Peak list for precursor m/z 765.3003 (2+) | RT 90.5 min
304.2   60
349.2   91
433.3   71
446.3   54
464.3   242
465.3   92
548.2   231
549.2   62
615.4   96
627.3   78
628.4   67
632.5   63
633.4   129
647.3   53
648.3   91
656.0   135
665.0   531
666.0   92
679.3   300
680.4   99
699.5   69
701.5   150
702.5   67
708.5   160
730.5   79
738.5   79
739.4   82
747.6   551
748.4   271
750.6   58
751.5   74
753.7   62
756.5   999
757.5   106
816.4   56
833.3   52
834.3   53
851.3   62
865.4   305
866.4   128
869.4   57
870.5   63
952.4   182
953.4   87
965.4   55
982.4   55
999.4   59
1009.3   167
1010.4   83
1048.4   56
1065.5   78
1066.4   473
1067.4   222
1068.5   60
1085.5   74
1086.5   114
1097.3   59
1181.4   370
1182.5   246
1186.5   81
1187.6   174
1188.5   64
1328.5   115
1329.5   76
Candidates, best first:
#1 NSFDGGSWMDEER 0.99
Modified residues: none; Molecular formula: C63H88N18O25S; Bonds covered: 11 of 12; Neutral mass: 1528.586 Da
Peak identities: y(2)+ = 304.2, b(3)+ = 349.2, b(4)-H2O+ = 446.3, b(4)+ = 464.3, b(4)+ isotope = 465.3, y(4)+ = 548.2, y(4)+ isotope = 549.2, b(7)-H2O+ = 647.3, b(7)-NH3+ = 648.3, y(11)++ = 665.0, y(5)+ = 679.3, y(5)+ isotope = 680.4, y(12)++ = 708.5, prec-H2O++ = 756.5, b(8)-H2O+ = 833.3, b(8)-NH3+ = 834.3, b(8)+ = 851.3, y(6)+ = 865.4, y(6)+ isotope = 866.4, y(7)+ = 952.4, y(7)+ isotope = 953.4, b(9)-NH3+ = 965.4, b(9)+ = 982.4, y(8)+ = 1009.3, y(8)+ isotope = 1010.4, y(9)-H2O+ = 1048.4, y(9)+ = 1066.4, y(9)+ isotope = 1067.4, b(10)+ = 1097.3, y(10)+ = 1181.4, y(10)+ isotope = 1182.5, y(11)+ = 1328.5, y(11)+ isotope = 1329.5

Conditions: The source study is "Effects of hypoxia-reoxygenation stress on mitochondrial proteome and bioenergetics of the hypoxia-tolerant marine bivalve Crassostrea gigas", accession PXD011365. Sample species: Magallana gigas. Peptides were produced with trypsin as the protease. Fragmentation mode: CID. Fragment tolerance: 0.5 m/z.